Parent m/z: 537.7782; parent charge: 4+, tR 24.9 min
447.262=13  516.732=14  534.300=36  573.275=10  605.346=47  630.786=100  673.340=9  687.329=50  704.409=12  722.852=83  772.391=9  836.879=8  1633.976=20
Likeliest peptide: RSYSGNETHLDLAVASGSKR (prob. 90%)
Mods: none | Elemental formula: C89H146N30O32 | Calculated mass: 2147.0719 Da | Precursor neutral mass: 2147.084 Da | Order taken from the database: R1-H9, G17-R20
Matched peaks:
y4+: 447.262
y5+ +S: 534.300
y6+ +A: 605.346
y7+ +V: 704.409
b9++: 516.732
b10++ +L: 573.275
b11++ +D: 630.786
b12++ +L: 687.329
b13++ +A: 722.852
b14++ +V: 772.391

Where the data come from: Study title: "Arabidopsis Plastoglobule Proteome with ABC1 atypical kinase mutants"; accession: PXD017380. The sample originates from Arabidopsis thaliana. Recorded for this sample: strain: Col-0; time: 2.5 weeks growth; medium: soil, 16 hour photoperiod. Digestion protease: trypsin. Which instrument? Q Exactive.